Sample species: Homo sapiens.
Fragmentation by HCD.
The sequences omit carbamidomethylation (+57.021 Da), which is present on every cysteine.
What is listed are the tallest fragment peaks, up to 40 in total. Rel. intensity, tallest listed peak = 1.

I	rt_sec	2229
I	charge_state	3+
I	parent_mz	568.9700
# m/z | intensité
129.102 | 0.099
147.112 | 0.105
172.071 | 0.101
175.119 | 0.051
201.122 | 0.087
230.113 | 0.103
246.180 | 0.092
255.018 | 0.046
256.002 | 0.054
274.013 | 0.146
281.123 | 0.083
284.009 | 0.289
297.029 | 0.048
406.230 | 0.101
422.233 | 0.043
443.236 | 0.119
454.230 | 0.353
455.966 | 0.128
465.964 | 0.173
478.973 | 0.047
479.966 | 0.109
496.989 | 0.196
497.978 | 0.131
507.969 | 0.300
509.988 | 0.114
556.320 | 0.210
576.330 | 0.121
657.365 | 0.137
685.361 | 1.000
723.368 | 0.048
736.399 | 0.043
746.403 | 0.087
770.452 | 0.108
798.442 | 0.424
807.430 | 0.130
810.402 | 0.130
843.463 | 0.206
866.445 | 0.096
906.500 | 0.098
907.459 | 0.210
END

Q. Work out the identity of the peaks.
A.
mz,ion
147.112,y1
406.230,y4
576.330,y6
723.368,y7
810.402,y8
907.459,y9
454.230,y9++
443.236,b4
556.320,b5
685.361,b6
798.442,b7
129.102,y1-H2O
746.403,y8-CH4SO
422.233,y9-CH4SO++
657.365,a6
770.452,a7
201.122,internal-SI

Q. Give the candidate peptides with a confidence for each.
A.
1. RQASIELPSM[+15.9949]AVASTK | confident, 99%